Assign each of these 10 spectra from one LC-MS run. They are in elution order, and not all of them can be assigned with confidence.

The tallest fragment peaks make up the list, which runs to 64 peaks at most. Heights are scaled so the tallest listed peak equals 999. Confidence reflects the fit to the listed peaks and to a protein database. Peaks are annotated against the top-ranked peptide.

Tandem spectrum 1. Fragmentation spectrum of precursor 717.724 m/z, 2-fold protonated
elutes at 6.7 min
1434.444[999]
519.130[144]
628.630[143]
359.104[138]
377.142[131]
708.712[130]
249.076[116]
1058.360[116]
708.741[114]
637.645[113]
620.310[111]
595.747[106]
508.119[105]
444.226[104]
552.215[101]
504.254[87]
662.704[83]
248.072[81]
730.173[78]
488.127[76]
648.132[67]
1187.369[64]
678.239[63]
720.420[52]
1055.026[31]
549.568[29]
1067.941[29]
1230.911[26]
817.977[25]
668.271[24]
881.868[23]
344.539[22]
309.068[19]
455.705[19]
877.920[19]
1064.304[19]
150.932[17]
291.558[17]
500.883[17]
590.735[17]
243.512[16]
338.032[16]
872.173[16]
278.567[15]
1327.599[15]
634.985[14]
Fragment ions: y9 at 1187.369 | b2 +C[+57.0215]S at 248.072 | b3-H2O at 359.104 | b4-H2O at 519.130 | precursor-H2O++ at 708.712 | precursor at 1434.444
Sequence: C[+57.0215]SEC[+57.0215]SY[+79.9663]SC[+57.0215]SSK
Confidence: 20%
Competing matches: C[+57.0215]SEC[+57.0215]SYSC[+57.0215]SS[+79.9663]K (confidence 20%); C[+57.0215]SEC[+57.0215]SYSC[+57.0215]S[+79.9663]SK (confidence 10%); C[+57.0215]SEC[+57.0215]SYS[+79.9663]C[+57.0215]SSK (confidence 5%)
Positional isomers that this scan does not fully resolve.

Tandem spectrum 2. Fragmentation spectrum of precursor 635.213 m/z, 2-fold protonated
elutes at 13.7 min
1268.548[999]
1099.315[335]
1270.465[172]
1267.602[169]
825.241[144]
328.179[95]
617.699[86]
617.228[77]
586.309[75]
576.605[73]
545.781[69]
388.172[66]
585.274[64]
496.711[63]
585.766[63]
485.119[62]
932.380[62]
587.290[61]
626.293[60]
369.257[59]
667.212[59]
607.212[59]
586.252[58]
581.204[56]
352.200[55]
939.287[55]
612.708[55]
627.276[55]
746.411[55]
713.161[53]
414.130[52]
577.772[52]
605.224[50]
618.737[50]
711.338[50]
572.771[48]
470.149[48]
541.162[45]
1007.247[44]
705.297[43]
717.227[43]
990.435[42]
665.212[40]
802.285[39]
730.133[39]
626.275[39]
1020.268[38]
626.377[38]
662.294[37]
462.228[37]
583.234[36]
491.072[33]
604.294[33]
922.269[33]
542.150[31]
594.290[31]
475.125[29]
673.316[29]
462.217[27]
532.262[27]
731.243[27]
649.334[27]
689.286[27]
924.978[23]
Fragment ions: y4 at 665.212 | y5 +C[+57.0215] at 825.241 | y6 +N at 939.287 | y6++ at 470.149 | y7 +C[+57.0215] at 1099.315 | b5 at 605.224 | y6-NH3 at 922.269 | y7-H2O++ at 541.162
Sequence: GIC[+57.0215]NC[+57.0215]SY[+79.9663]C[+57.0215]R
Confidence: 98%
Mods: carbamidomethylation on C3, carbamidomethylation on C5, phosphorylation on Y7 and carbamidomethylation on C8; Chemical formula: C45H73N16O19PS3; Backbone bonds with an ion: 4 of 8

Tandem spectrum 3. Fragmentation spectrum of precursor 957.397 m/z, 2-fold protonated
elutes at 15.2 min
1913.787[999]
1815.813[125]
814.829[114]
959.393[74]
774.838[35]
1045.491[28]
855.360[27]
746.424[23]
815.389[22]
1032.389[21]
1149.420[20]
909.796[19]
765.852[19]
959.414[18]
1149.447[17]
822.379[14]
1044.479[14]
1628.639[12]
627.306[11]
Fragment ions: y7 at 822.379 | y15 at 1628.639 | y15++ at 814.829 | b12 at 1149.447 | y15-H3PO4++ at 765.852 | y16-H3PO4++ at 815.389 | y16-H2O++ at 855.360 | precursor at 1913.787
Sequence: GEVPGGSAHY[+79.9663]GGPS[+79.9663]PEKK
Confidence: 45%
Competing matches: GEVPGGS[+79.9663]AHYGGPS[+79.9663]PEKK (confidence 15%)
Positional isomers that this scan does not fully resolve.

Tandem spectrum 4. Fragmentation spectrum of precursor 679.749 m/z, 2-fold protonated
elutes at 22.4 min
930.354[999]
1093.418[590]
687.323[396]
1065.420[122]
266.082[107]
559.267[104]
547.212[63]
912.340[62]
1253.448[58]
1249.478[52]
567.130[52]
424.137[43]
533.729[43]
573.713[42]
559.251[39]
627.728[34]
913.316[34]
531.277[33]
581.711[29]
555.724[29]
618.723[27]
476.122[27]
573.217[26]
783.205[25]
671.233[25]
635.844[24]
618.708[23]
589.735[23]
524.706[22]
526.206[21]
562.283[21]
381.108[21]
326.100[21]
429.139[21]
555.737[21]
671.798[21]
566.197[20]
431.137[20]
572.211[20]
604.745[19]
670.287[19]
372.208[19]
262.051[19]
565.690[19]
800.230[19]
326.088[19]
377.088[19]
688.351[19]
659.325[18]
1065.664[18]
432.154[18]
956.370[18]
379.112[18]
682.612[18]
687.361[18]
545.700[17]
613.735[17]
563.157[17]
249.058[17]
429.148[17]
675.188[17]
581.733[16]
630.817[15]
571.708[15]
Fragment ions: y2 +C[+57.0215]S at 266.082 | y3 +Y at 429.148 | y5 +QY[+79.9663] at 800.230 | b5 at 559.267 | b6 +Q at 687.323 | b7 +Y[+79.9663] at 930.354 | b8 +Y at 1093.418 | b8++ at 547.212 | b9 +C[+57.0215] at 1253.448 | y5-NH3 at 783.205 | b7-H2O at 912.340 | b9-NH3++ at 618.708 | a6 at 659.325 | a8 at 1065.420 | precursor-NH3++ at 671.233 | int DGMQ at 432.154 | int Y[+79.9663]YC[+57.0215] at 567.130
Sequence: RVDGMQY[+79.9663]YC[+57.0215]S
Confidence: 99%
Mods: phosphorylation on Y7 and carbamidomethylation on C9; Chemical formula: C53H80N15O21PS2; Backbone bonds with an ion: 5 of 9; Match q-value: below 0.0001

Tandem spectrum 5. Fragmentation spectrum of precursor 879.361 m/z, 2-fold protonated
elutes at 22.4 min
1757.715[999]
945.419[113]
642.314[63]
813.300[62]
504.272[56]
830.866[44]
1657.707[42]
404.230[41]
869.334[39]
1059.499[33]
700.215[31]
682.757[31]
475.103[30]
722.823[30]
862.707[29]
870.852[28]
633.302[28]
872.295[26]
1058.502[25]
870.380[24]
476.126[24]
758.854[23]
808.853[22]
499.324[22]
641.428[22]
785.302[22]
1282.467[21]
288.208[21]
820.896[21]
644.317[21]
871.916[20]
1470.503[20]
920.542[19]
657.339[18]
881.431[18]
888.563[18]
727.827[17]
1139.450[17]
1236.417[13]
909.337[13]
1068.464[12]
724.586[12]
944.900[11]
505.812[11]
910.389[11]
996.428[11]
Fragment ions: y2 +IR at 288.208 | y4 +TD at 504.272 | y8 at 945.419 | y9 +I at 1058.502 | y11++ +PQ at 642.314 | b3 +AY[+79.9663]C[+57.0215] at 475.103 | b5 +PQ at 700.215 | b6 +I at 813.300 | b12 at 1470.503 | y7-H2O at 870.380 | y11-H2O++ at 633.302 | b10-H2O at 1236.417 | a6 at 785.302 | precursor-NH3++ at 870.852 | precursor at 1757.715
Sequence: AY[+79.9663]C[+57.0215]PQIGC[+57.0215]SHTDIR
Confidence: 90%
Mods: phosphorylation on Y2, carbamidomethylation on C3 and carbamidomethylation on C8; Chemical formula: C69H109N22O26PS2; Backbone bonds with an ion: 5 of 13; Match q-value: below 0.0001

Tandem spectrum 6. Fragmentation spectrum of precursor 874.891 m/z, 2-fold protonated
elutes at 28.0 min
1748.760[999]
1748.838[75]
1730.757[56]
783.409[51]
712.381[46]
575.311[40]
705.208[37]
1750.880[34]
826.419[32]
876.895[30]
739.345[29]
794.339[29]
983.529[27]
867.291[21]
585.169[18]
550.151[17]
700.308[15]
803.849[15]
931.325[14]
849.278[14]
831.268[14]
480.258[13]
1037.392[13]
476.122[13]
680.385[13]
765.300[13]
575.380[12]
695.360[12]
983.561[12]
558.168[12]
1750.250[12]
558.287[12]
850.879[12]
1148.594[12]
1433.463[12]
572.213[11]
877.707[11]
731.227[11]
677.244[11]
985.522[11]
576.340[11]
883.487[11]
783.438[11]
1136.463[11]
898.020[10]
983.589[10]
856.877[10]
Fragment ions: y5 at 575.311 | y6 +H at 712.381 | y7 +A at 783.409 | y9 +TV at 983.529 | b7 at 867.291 | b9 +VA at 1037.392 | y5-NH3 at 558.287 | y6-NH3 at 695.360 | y13-NH3++ at 794.339 | b5-H2O at 585.169 | b7-H2O at 849.278 | precursor at 1748.760
Sequence: GSQSY[+79.9663]YTVAHAISER
Confidence: 80%
Competing matches: GSQSYY[+79.9663]TVAHAISER (confidence 5%)
Positional isomers that this scan does not fully resolve.

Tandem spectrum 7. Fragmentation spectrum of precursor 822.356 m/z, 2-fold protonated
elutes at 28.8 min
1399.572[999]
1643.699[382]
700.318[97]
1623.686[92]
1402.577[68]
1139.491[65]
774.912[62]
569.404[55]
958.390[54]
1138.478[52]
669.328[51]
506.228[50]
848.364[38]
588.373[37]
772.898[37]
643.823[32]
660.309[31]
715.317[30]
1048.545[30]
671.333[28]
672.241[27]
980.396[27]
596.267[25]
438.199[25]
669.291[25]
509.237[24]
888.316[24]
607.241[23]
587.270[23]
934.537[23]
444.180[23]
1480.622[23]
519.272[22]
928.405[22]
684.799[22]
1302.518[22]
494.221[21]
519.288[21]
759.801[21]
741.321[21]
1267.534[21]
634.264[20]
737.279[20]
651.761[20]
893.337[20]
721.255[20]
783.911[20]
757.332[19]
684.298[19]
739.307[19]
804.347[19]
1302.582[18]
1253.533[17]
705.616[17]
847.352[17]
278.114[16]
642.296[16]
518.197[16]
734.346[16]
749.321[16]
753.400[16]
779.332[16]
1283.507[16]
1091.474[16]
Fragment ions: y6 at 847.352 | y8 +YQ at 1138.478 | y9 +E at 1267.534 | y9++ at 634.264 | y11 +NV at 1480.622 | b2 +YN at 278.114 | b4 +VE at 506.228 | b5 +Y at 669.291 | y5-H2O at 700.318 | y7-NH3 at 958.390 | b6-H2O at 779.332 | precursor at 1643.699 | y8 13C at 1139.491
Sequence: YNVEYQEY[+79.9663]LQSK
Confidence: 75%
Competing matches: YNVEYQEYLQS[+79.9663]K (confidence 15%)
Positional isomers that this scan does not fully resolve.

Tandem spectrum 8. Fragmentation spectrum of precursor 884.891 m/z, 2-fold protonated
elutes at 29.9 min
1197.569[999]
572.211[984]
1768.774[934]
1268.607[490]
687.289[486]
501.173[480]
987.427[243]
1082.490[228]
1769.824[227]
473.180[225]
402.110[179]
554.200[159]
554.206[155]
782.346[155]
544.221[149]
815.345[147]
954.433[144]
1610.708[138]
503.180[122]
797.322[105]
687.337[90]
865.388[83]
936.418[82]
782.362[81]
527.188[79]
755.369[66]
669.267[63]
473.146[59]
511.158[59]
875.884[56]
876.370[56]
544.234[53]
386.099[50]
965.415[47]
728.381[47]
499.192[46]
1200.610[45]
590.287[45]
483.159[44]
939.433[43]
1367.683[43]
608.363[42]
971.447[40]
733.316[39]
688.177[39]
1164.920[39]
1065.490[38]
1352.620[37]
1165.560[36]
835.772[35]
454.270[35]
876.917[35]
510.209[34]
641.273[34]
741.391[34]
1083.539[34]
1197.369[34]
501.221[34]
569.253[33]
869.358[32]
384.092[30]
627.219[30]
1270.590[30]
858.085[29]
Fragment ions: y5 at 687.289 | y6 +Q at 815.345 | y8 +TA at 987.427 | y10 +PL at 1197.569 | y11 +A at 1268.607 | y12 +V at 1367.683 | y13 +Y[+79.9663] at 1610.708 | b3 +ASY[+79.9663] at 402.110 | b4 +V at 501.173 | b5 +A at 572.211 | b6 +P at 669.267 | b7 +L at 782.346 | b9 +TA at 954.433 | b10 +Q at 1082.490 | y6-H2O at 797.322 | y7-NH3 at 869.358 | y10-H2O++ at 590.287 | b3-H2O at 384.092 | b4-H2O at 483.159 | b5-H2O at 554.200 | b8-H2O at 865.388 | b9-H2O at 936.418 | a4 at 473.180 | a5 at 544.221 | a6 at 641.273 | precursor-H2O++ at 875.884 | precursor-NH3++ at 876.370 | precursor at 1768.774
Sequence: ASY[+79.9663]VAPLTAQPATY[+79.9663]R
Confidence: 99%
Mods: phosphorylation on Y3 and phosphorylation on Y14; Chemical formula: C73H115N19O28P2; Backbone bonds with an ion: 8 of 14

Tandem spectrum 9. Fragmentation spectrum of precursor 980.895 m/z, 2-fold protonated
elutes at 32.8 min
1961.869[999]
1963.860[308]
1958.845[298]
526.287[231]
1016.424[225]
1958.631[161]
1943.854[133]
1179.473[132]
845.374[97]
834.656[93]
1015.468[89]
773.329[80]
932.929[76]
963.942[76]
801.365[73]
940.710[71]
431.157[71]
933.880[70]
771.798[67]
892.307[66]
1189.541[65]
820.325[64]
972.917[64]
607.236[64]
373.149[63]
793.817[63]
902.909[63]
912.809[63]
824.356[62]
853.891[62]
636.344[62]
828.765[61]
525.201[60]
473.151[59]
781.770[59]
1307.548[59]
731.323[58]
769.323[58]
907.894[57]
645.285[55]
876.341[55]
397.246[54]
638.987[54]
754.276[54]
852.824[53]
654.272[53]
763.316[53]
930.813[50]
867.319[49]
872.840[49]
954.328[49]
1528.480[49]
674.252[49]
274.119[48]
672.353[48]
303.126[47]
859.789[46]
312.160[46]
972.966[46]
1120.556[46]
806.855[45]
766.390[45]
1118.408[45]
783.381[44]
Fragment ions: y13++ at 820.325 | b6-H2O at 607.236 | b8-H2O at 867.319 | b13-NH3 at 1528.480
Sequence: SAYDSTMETMNY[+79.9663]AQIR
Confidence: 30%
Competing matches: SAYDST[+79.9663]METMNYAQIR (confidence 10%); SAYDS[+79.9663]TMETMNYAQIR (confidence 10%); S[+79.9663]AYDSTMETMNYAQIR (confidence 5%)
Positional isomers that this scan does not fully resolve.

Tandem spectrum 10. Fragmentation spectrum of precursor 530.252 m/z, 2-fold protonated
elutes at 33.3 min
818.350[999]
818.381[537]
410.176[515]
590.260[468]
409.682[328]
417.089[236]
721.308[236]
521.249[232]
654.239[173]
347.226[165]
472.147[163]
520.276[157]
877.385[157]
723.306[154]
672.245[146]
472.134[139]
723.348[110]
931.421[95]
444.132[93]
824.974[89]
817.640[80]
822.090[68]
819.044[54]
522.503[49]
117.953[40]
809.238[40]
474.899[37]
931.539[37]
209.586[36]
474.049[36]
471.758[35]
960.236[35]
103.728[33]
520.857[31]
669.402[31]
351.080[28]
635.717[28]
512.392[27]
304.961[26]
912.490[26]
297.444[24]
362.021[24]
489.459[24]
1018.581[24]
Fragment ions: y3 +LSK at 347.226 | y4 +Y[+79.9663] at 590.260 | y5 +M at 721.308 | y6 +P at 818.350 | y6++ at 409.682 | y7 +L at 931.421 | precursor-H2O++ at 521.249 | int PMY[+79.9663] at 472.134 | int PMY[+79.9663]LS at 672.245
Sequence: QLPMY[+79.9663]LSK
Confidence: 99%
Mods: phosphorylation on Y5; Chemical formula: C45H75N10O15PS; Backbone bonds with an ion: 5 of 7; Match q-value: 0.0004

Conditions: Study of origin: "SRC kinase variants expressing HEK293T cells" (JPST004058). The sample material stems from Homo sapiens. Protease for the digest: trypsin.